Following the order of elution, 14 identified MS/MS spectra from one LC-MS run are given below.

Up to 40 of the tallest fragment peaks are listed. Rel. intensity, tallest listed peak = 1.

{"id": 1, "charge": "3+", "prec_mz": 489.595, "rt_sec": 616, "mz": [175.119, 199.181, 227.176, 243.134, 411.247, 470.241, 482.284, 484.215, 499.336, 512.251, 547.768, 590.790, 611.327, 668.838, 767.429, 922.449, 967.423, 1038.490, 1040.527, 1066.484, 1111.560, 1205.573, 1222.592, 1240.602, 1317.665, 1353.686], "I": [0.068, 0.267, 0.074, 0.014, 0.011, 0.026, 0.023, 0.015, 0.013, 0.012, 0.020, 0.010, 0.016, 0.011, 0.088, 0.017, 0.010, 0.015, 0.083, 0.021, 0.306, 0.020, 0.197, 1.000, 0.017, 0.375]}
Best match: LLEATGDREAHVR (prob. 99%)
Explained intensity: 96%
Residues whose order the peaks leave open: G6-D7, H11-V12
Fragment annotation:
| m/z | ion |
|---|---|
| 1240.602 | y(11) |
| 1353.686 | y(12) |
| 1111.560 | y(10) |
| 199.181 | a(2) |
| 1222.592 | y(11)-18 |
| 767.429 | y(6) |
| 1040.527 | y(9) |
| 227.176 | b(2) |
| 175.119 | y(1) |
| 470.241 | y(8)^2+ |
| 482.284 | y(4) |
| 547.768 | y(10)-17^2+ |
| 922.449 | y(8)-17 |
| 611.327 | y(5) |
| 243.134 | LE internal |
| 512.251 | y(9)-17^2+ |
| 668.838 | y(12)-17^2+ |
| 411.247 | y(3) |

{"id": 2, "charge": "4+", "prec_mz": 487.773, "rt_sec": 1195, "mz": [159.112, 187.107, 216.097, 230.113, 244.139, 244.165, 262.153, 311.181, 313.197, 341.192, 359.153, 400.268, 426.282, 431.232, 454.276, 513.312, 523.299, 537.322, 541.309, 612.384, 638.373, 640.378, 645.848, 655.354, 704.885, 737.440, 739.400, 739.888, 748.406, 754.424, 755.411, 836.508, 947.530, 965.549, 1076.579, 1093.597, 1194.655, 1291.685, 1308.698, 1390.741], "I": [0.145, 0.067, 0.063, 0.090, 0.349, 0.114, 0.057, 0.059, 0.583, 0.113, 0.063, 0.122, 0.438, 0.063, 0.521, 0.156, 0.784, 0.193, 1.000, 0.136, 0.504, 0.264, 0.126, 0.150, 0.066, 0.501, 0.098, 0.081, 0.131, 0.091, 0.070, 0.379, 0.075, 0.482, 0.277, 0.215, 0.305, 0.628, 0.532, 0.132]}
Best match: RSPISVNTQEVVTHRPK (prob. 99%)
Explained intensity: 94%
Residues whose order the peaks leave open: R1-S2, P16-K17
Fragment annotation:
| m/z | ion |
|---|---|
| 541.309 | b(5) |
| 523.299 | b(5)-18 |
| 1291.685 | y(11)-17 |
| 313.197 | a(3) |
| 1308.698 | y(11) |
| 454.276 | b(4) |
| 638.373 | y(5) |
| 737.440 | y(6) |
| 965.549 | y(8) |
| 426.282 | a(4) |
| 836.508 | y(7) |
| 244.139 | b(2) |
| 1194.655 | y(10) |
| 1076.579 | y(9)-17 |
| 640.378 | b(6) |
| 1093.597 | y(9) |
| 537.322 | y(4) |
| 513.312 | a(5) |
| 159.112 | SV-28 internal |
| 612.384 | a(6) |
| 1390.741 | y(12)-17 |
| 645.848 | y(11)-18^2+ |
| 400.268 | y(3) |
| 244.165 | y(2) |
| 341.192 | b(3) |
| 754.424 | b(7) |
| 230.113 | TQ internal |
| 947.530 | y(8)-18 |
| 187.107 | SV internal |
| 359.153 | TQE internal |
| 216.097 | NT internal |
| 311.181 | y(5)-17^2+ |
| 262.153 | b(5)-18^2+ |

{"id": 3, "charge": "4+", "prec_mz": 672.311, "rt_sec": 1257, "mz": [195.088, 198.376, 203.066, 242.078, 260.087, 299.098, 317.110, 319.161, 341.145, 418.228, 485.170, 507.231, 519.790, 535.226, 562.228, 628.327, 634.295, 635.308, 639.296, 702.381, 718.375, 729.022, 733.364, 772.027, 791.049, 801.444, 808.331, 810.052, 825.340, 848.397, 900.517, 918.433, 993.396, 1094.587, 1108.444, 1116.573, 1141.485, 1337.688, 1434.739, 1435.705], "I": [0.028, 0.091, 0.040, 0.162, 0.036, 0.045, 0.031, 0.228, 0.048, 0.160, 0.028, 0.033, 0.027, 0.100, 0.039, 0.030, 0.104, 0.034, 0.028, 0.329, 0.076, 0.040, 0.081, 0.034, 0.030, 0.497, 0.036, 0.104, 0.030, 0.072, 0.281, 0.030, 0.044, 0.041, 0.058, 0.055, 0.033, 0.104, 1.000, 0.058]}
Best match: GSDGGEGQHGANGQPGADGHVVGQVVGDK (prob. 90%)
Explained intensity: 74%
Residues whose order the peaks leave open: G1-D3, G5-Q14, G16-D18, G23-V25, G27-K29
Fragment annotation:
| m/z | ion |
|---|---|
| 1434.739 | y(15) |
| 801.444 | y(8) |
| 702.381 | y(7) |
| 900.517 | y(9) |
| 319.161 | y(3) |
| 242.078 | b(3)-18 |
| 418.228 | y(4) |
| 1337.688 | y(14) |
| 535.226 | PGADGH internal |
| 341.145 | PGAD internal |
| 299.098 | b(4)-18 |
| 1094.587 | y(11) |
| 203.066 | SD internal |
| 260.087 | b(3) |
| 317.110 | b(4) |
| 628.327 | y(6)-17 |
| 825.340 | b(19)^2+ |
| 485.170 | b(6)-18 |
| 195.088 | HG internal |

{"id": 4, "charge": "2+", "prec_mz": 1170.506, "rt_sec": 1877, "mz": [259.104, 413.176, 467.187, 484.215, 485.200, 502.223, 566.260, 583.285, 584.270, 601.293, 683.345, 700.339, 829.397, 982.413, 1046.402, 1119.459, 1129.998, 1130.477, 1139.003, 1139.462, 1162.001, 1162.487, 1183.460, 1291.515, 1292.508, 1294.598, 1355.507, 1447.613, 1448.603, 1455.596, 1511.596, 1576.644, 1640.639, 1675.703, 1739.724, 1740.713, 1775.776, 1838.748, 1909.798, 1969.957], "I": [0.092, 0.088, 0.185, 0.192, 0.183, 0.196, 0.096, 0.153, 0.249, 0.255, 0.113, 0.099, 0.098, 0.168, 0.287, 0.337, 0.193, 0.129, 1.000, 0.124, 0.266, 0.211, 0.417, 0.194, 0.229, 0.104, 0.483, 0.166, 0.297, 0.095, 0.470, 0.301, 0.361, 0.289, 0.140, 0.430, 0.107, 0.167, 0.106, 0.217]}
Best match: NSGATAVVEGVGDHGC[+57.0215]EYM[+15.9949]TGGR (prob. 90%)
Explained intensity: 55%
Residues whose order the peaks leave open: N1-G3, A4-T5, G10-V11, G12-D13, G15-R23
Fragment annotation:
| m/z | ion |
|---|---|
| 1355.507 | y(12) |
| 1511.596 | y(14) |
| 1183.460 | y(10) |
| 1640.639 | y(15) |
| 1119.459 | y(10)-64 |
| 1576.644 | y(15)-64 |
| 1675.703 | y(16)-64 |
| 1046.402 | y(9) |
| 601.293 | b(7) |
| 584.270 | b(7)-17 |
| 1292.508 | y(12)-64 isotope |
| 502.223 | b(6) |
| 1291.515 | y(12)-64 |
| 484.215 | b(6)-18 |
| 485.200 | b(6)-17 |
| 583.285 | b(7)-18 |
| 1909.798 | y(18) |
| 1294.598 | b(14) |
| 829.397 | b(9) |
| 259.104 | b(3) |
| 413.176 | b(5)-18 |

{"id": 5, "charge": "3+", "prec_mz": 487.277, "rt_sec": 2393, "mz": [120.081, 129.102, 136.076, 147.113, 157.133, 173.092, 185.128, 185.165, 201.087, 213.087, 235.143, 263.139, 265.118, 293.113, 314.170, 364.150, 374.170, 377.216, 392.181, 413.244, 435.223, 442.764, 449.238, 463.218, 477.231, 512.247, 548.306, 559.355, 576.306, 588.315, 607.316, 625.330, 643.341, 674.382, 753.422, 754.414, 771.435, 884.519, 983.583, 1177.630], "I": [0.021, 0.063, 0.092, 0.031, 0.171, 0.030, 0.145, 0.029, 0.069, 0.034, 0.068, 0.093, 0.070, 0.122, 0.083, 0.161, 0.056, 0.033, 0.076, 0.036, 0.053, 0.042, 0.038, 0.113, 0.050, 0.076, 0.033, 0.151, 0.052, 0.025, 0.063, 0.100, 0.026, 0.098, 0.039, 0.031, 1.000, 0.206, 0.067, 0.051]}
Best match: IAEYVLPDGNKLK (prob. 99%)
Explained intensity: 92%
Residues whose order the peaks leave open: I1-A2, G9-L12
Fragment annotation:
| m/z | ion |
|---|---|
| 771.435 | y(7) |
| 884.519 | y(8) |
| 157.133 | a(2) |
| 364.150 | AEY internal |
| 559.355 | y(5) |
| 185.128 | b(2) |
| 293.113 | EY internal |
| 463.218 | AEYV internal |
| 625.330 | PDGNKL internal |
| 674.382 | y(6) |
| 263.139 | YV internal |
| 136.076 | imm Y |
| 314.170 | b(3) |
| 392.181 | EYV internal |
| 512.247 | PDGNK internal |
| 265.118 | EY-28 internal |
| 201.087 | AE internal |
| 235.143 | YV-28 internal |
| 983.583 | y(9) |
| 129.102 | y(1)-18 |
| 374.170 | EYV-18 internal |
| 576.306 | b(5) |
| 477.231 | b(4) |
| 442.764 | y(8)^2+ |
| 753.422 | y(7)-18 |
| 449.238 | a(4) |
| 213.087 | PD internal |
| 377.216 | y(7)-18^2+ |
| 548.306 | a(5) |
| 754.414 | y(7)-17 |
| 147.113 | y(1) |
| 173.092 | AE-28 internal |

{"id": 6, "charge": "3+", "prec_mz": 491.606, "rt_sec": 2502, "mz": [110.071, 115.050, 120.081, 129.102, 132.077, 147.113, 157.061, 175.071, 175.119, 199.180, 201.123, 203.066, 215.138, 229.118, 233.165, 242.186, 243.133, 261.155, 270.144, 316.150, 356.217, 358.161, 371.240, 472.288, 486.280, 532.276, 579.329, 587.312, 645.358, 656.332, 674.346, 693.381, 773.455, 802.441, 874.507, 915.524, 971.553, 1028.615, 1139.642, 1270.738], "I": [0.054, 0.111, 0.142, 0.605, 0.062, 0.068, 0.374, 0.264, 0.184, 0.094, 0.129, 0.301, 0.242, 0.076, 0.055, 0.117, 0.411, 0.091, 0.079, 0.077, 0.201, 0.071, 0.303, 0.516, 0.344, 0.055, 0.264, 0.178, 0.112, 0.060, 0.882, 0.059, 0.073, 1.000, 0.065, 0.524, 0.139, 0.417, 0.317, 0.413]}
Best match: SDLELLKSDTPVR (prob. 99%)
Explained intensity: 74%
Residues whose order the peaks leave open: P11-V12
Fragment annotation:
| m/z | ion |
|---|---|
| 802.441 | y(7) |
| 674.346 | y(6) |
| 915.524 | y(8) |
| 472.288 | y(4) |
| 1028.615 | y(9) |
| 1270.738 | y(11) |
| 243.133 | LE internal |
| 1139.642 | y(10)-18 |
| 371.240 | y(3) |
| 203.066 | b(2) |
| 175.071 | a(2) |
| 579.329 | y(10)^2+ |
| 215.138 | LE-28 internal |
| 356.217 | LEL internal |
| 175.119 | y(1) |
| 587.312 | y(5) |
| 201.123 | DL-28 internal |
| 242.186 | LK internal |
| 316.150 | b(3) |
| 229.118 | DL internal |
| 358.161 | DLE internal |
| 656.332 | y(6)-18 |
| 693.381 | y(12)^2+ |
Likely also present: NQFIPTKLEVER, 3+, precursor 491.94. Ions: y(4) 532.276, y(5) 645.358, y(6) 773.455, y(8) 971.553

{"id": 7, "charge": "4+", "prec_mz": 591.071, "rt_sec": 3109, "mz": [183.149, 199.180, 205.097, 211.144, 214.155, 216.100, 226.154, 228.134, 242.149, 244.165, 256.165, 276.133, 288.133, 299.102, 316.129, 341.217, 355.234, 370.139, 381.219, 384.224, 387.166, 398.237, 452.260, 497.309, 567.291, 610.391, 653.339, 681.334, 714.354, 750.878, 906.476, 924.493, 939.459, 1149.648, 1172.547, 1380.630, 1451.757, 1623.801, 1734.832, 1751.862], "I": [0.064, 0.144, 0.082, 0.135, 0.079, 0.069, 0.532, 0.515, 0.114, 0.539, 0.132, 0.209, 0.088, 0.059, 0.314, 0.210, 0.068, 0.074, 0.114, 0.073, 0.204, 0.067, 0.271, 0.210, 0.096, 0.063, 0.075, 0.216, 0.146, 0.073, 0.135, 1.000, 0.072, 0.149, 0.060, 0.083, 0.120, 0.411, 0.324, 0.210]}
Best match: GVVQLIQGDSTNPKPIFDAHPK (prob. 99%)
Explained intensity: 78%
Residues whose order the peaks leave open: G1-V3, G8-D9, S10-N12, P13-K14, P15-I16, P21-K22
Fragment annotation:
| m/z | ion |
|---|---|
| 924.493 | y(8) |
| 244.165 | y(2) |
| 226.154 | y(2)-18 |
| 228.134 | VQ internal |
| 1623.801 | y(15) |
| 1734.832 | y(16)-17 |
| 452.260 | y(4) |
| 681.334 | PIFDAH internal |
| 497.309 | b(5) |
| 1751.862 | y(16) |
| 341.217 | VQL internal |
| 1149.648 | y(10) |
| 714.354 | y(6) |
| 211.144 | PI internal |
| 906.476 | y(8)-18 |
| 256.165 | b(3) |
| 1451.757 | y(13) |
| 381.219 | y(3) |
| 242.149 | QL internal |
| 567.291 | y(5) |
| 214.155 | QL-28 internal |
| 384.224 | b(4) |
| 355.234 | QLI internal |
| 183.149 | PI-28 internal |
| 610.391 | b(6) |

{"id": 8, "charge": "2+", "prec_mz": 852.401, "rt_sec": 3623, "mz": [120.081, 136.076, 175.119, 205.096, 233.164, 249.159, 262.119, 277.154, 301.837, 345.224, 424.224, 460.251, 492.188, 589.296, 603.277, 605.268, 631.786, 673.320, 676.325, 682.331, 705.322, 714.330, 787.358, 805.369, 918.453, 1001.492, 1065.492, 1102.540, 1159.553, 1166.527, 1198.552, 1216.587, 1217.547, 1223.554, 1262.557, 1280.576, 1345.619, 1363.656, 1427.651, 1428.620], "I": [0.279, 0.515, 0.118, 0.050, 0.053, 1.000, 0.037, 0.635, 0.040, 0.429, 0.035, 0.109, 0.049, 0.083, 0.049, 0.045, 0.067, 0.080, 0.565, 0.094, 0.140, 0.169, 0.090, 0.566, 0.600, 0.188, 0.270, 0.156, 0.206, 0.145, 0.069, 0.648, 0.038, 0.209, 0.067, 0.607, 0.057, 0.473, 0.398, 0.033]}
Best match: YLFGGTM[+15.9949]LESEDGLR (prob. 99%)
Explained intensity: 95%
Residues whose order the peaks leave open: Y1-L2, G13-L14
Fragment annotation:
| m/z | ion |
|---|---|
| 249.159 | a(2) |
| 1216.587 | y(12)-64 |
| 277.154 | b(2) |
| 1280.576 | y(12) |
| 918.453 | y(8) |
| 805.369 | y(7) |
| 676.325 | y(6) |
| 136.076 | imm Y |
| 1363.656 | y(13)-64 |
| 345.224 | y(3) |
| 1427.651 | y(13) |
| 120.081 | imm F |
| 1065.492 | y(9) |
| 1223.554 | y(11) |
| 1159.553 | y(11)-64 |
| 1001.492 | y(9)-64 |
| 714.330 | y(13)^2+ |
| 1102.540 | y(10)-64 |
| 1166.527 | y(10) |
| 705.322 | y(13)-18^2+ |
| 175.119 | y(1) |
| 460.251 | y(4) |
| 682.331 | y(13)-64^2+ |
| 787.358 | y(7)-18 |
| 589.296 | y(5) |
| 1262.557 | y(12)-18 |
| 631.786 | y(12)-18^2+ |
| 205.096 | FG internal |
| 603.277 | y(11)-18^2+ |
| 262.119 | FGG internal |
| 424.224 | b(3) |

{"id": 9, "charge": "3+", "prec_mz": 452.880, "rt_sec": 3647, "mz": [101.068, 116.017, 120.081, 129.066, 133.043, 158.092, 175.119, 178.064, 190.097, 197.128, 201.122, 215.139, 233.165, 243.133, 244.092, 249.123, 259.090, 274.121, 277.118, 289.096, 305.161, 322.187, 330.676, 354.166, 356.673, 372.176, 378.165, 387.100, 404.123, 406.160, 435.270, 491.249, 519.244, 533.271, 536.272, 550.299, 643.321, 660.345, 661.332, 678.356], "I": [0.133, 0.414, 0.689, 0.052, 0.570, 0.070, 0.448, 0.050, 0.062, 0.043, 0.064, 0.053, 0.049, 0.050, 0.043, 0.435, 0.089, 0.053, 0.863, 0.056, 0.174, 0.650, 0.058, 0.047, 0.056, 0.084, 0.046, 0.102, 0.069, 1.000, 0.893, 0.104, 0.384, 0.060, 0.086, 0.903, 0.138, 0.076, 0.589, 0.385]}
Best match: FEELC[+57.0215]QDLFR (prob. 99%)
Explained intensity: 88%
Residues whose order the peaks leave open: F1-E2
Fragment annotation:
| m/z | ion |
|---|---|
| 406.160 | b(3) |
| 550.299 | y(4) |
| 435.270 | y(3) |
| 277.118 | b(2) |
| 120.081 | imm F |
| 322.187 | y(2) |
| 661.332 | y(5)-17 |
| 133.043 | imm C(cam) |
| 175.119 | y(1) |
| 249.123 | a(2) |
| 678.356 | y(5) |
| 519.244 | b(4) |
| 305.161 | y(2)-17 |
| 491.249 | a(4) |
| 259.090 | EE internal |
| 372.176 | EEL internal |
| 660.345 | y(5)-18 |
| 158.092 | y(1)-17 |
| 404.123 | C[+57.0215]QD internal |
| 533.271 | y(4)-17 |
| 330.676 | y(5)-18^2+ |
| 289.096 | C[+57.0215]Q internal |
| 215.139 | EL-28 internal |
| 274.121 | LC[+57.0215] internal |
| 243.133 | EL internal |
| 354.166 | EEL-18 internal |
| 378.165 | a(3) |
| 244.092 | QD internal |

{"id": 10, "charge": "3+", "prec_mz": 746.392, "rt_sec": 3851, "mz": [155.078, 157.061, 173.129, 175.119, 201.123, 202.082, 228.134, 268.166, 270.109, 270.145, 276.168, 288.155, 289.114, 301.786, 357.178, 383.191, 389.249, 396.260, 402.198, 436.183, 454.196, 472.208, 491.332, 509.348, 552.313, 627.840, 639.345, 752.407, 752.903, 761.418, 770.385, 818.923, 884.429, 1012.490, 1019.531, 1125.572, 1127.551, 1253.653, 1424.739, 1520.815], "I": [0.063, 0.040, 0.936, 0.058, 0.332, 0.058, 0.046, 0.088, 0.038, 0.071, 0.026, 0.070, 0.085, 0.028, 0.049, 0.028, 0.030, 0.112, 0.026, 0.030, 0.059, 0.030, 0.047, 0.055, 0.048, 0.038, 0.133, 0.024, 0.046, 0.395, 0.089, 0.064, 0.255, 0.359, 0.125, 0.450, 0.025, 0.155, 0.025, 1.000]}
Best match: SLSSNLDPGLKLQNMSYLTR (prob. 99%)
Explained intensity: 80%
Residues whose order the peaks leave open: S1-L2, S4-D7, P8-K11
Fragment annotation:
| m/z | ion |
|---|---|
| 1520.815 | y(13) |
| 173.129 | a(2) |
| 1125.572 | y(9) |
| 1012.490 | y(8) |
| 201.123 | b(2) |
| 884.429 | y(7) |
| 639.345 | y(5) |
| 396.260 | PGLK internal |
| 770.385 | y(6) |
| 268.166 | PGL internal |
| 289.114 | SSN internal |
| 270.145 | b(3)-18 |
| 288.155 | b(3) |
| 175.119 | y(1) |
| 202.082 | SN internal |
| 509.348 | PGLKL internal |
| 357.178 | b(4)-18 |
| 552.313 | y(4) |
| 228.134 | NL internal |
| 270.109 | DPG internal |
| 389.249 | y(3) |
| 472.208 | b(5)-17 |
| 383.191 | LDPG internal |
| 402.198 | LSSN internal |
| 276.168 | y(2) |
| 752.407 | y(13)-17^2+ |

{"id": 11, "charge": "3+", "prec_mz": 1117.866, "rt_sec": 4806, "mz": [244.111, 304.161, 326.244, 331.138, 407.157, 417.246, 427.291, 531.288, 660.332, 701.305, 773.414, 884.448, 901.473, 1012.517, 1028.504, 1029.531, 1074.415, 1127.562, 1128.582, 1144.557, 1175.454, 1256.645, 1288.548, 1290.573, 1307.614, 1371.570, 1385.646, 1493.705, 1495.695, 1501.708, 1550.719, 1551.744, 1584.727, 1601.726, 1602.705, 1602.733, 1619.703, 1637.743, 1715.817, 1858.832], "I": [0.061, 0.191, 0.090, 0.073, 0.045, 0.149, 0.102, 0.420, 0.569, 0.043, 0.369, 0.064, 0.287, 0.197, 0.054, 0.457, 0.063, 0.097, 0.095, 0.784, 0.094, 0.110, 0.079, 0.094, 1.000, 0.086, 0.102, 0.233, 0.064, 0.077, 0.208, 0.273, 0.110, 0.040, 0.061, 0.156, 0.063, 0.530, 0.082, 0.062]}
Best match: VLLTPHM[+15.9949]GYVEEDTLSGWYDQQIENLER (prob. 99%)
Explained intensity: 74%
Residues whose order the peaks leave open: V1-L3, P5-E11, E12-L15, E27-R28
Fragment annotation:
| m/z | ion |
|---|---|
| 1307.614 | y(10) |
| 1144.557 | y(9) |
| 660.332 | y(5) |
| 1637.743 | y(13) |
| 1029.531 | y(8) |
| 531.288 | y(4) |
| 773.414 | y(6) |
| 901.473 | y(7) |
| 1493.705 | y(11) |
| 1550.719 | y(12) |
| 304.161 | y(2) |
| 417.246 | y(3) |
| 1256.645 | b(11) |
| 427.291 | b(4) |
| 326.244 | b(3) |
| 331.138 | SGW internal |
| 884.448 | y(7)-17 |
| 407.157 | YDQ internal |
| 701.305 | PHM[+15.9949]GYV internal |

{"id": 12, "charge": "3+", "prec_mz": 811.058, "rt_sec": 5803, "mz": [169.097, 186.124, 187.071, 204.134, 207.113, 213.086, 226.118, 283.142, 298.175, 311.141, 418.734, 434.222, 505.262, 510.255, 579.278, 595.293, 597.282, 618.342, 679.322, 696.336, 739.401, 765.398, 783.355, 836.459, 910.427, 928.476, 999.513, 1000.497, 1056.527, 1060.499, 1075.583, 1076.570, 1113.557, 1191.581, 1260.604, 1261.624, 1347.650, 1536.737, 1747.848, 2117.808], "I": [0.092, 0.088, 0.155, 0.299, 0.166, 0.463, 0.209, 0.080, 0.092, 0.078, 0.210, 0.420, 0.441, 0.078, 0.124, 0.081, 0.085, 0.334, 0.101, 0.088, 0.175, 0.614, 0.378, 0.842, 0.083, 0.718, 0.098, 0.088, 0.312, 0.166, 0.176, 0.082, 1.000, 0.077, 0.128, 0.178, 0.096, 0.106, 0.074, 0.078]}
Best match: DAPDPSLSITSSFGGAYFLATEGK (prob. 99%)
Explained intensity: 59%
Residues whose order the peaks leave open: D1-A2, P3-S8, I9-S11, Y17-F18, T21-E22, G23-K24
Fragment annotation:
| m/z | ion |
|---|---|
| 1113.557 | y(11) |
| 928.476 | y(8) |
| 213.086 | PD internal |
| 505.262 | y(5) |
| 434.222 | y(4) |
| 783.355 | b(8) |
| 618.342 | y(6) |
| 1056.527 | y(10) |
| 204.134 | y(2) |
| 187.071 | b(2) |
| 1260.604 | y(12) |
| 999.513 | y(9) |
| 1347.650 | y(13) |
| 298.175 | PSL internal |
| 169.097 | AP internal |
| 186.124 | y(2)-18 |
| 597.282 | PDPSLS internal |
| 283.142 | YF-28 internal |
| 311.141 | YF internal |
| 510.255 | PDPSL internal |

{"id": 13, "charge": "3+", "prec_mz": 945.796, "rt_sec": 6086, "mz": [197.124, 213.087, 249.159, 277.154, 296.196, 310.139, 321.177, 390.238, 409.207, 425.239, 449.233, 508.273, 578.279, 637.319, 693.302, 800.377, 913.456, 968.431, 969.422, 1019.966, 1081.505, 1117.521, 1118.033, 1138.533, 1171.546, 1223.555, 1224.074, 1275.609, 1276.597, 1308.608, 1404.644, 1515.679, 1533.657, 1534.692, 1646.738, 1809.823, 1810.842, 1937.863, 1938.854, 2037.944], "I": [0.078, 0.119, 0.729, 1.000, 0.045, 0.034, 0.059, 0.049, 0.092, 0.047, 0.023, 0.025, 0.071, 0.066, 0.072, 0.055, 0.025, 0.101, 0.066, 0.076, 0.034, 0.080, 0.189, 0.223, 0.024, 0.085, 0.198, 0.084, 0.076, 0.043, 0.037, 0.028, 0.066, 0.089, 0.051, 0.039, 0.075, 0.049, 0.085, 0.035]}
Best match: YLIPDPVVEYIEEHGLFQDEQSSK (prob. 99%)
Explained intensity: 81%
Residues whose order the peaks leave open: Y1-L2, P4-D5, P6-V7, F17-Q18, S22-K24
Fragment annotation:
| m/z | ion |
|---|---|
| 277.154 | b(2) |
| 249.159 | a(2) |
| 1138.533 | y(10) |
| 1118.033 | y(19)^2+ isotope |
| 213.087 | PD internal |
| 968.431 | y(8) |
| 409.207 | PDPV internal |
| 1223.555 | y(21)^2+ |
| 1938.854 | y(16) |
| 1275.609 | y(11) |
| 1117.521 | y(19)^2+ |
| 693.302 | y(6) |
| 578.279 | y(5) |
| 1533.657 | y(13) |
| 637.319 | PDPVVE internal |
| 321.177 | y(3) |
| 1646.738 | y(14) |
| 390.238 | b(3) |
| 425.239 | PVVE internal |
| 296.196 | PVV internal |
| 1809.823 | y(15) |
| 1404.644 | y(12) |
| 2037.944 | y(17) |
| 310.139 | PDP internal |
| 1081.505 | y(9) |
| 1515.679 | y(13)-18 |
| 508.273 | PDPVV internal |
| 449.233 | y(4) |

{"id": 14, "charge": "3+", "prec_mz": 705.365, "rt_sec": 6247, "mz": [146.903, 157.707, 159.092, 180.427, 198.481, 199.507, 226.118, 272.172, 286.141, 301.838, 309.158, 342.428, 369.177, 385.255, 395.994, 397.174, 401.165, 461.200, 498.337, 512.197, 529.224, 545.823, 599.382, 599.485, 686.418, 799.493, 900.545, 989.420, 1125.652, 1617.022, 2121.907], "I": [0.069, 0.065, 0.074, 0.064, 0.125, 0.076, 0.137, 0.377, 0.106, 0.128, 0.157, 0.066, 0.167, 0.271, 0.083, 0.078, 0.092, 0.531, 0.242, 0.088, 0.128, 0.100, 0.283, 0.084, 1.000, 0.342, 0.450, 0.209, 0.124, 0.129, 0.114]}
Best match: DGIDQPTFDPQTLSTLIPR (prob. 99%)
Explained intensity: 74%
Residues whose order the peaks leave open: D1-I3, P6-D9, P10-Q11, P18-R19
Fragment annotation:
| m/z | ion |
|---|---|
| 686.418 | y(6) |
| 461.200 | PTFD internal |
| 900.545 | y(8) |
| 272.172 | y(2) |
| 799.493 | y(7) |
| 599.382 | y(5) |
| 385.255 | y(3) |
| 498.337 | y(4) |
| 989.420 | b(9) |
| 226.118 | QP internal |
| 529.224 | b(5) |
| 1125.652 | y(10) |
| 286.141 | b(3) |
| 401.165 | b(4) |
| 512.197 | b(5)-17 |

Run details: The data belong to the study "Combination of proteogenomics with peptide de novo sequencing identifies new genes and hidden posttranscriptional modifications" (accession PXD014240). Organism of origin: Sordaria macrospora. Conditions of this sample: strain: R19027 (wild type); genotype: wild type; genome: PRJNA391581; material: mycelium; time: 7 days; medium: BMM liquid medium; method: trypsin digestion, pH 8. Proteins were subjected to digestion with trypsin.